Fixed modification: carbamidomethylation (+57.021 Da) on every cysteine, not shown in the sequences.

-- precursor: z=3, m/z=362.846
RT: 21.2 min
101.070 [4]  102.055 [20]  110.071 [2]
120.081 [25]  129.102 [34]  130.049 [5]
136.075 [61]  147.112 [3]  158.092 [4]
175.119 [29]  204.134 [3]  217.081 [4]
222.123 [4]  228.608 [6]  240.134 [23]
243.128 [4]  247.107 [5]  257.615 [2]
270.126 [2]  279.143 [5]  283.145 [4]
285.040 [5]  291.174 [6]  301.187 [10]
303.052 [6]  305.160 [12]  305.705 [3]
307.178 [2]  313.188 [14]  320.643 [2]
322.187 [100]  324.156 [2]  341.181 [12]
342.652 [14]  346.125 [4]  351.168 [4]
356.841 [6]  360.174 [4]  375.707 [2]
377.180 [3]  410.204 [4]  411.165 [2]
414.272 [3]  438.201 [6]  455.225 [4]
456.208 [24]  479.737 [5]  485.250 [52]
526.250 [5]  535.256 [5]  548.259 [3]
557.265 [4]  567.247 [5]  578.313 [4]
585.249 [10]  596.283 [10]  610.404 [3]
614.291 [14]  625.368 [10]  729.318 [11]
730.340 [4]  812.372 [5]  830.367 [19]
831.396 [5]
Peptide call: QKTDEYFR
Est. probability: 99%
Mods: none; Molecular formula: C48H71N13O16; Calculated monoisotopic mass: 1085.5142 Da; Intensity explained: 68%; Backbone bonds with an ion: 7 of 7; Species: Homo sapiens; Order not shown by the fragments: none
Annotated peaks:
mz,ion
101.070,a1
102.055,E immonium
120.081,b2-H2O²⁺
136.075,Y immonium
158.092,y1-NH3
175.119,y1
217.081,int(TD)
228.608,b4-NH3²⁺
240.134,b2-NH3
243.128,y3²⁺
305.160,y2-NH3
322.187,y2
341.181,b3-NH3
346.125,int(TDE)
356.841,parent-H2O³⁺
455.225,b4-H2O
456.208,b4-NH3
479.737,y7²⁺
485.250,y3
585.249,b5-NH3
596.283,y4-H2O
614.291,y4
729.318,y5
830.367,y6

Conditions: The biological source of the sample is Homo sapiens. Enzyme: trypsin. Fragmentation | HCD.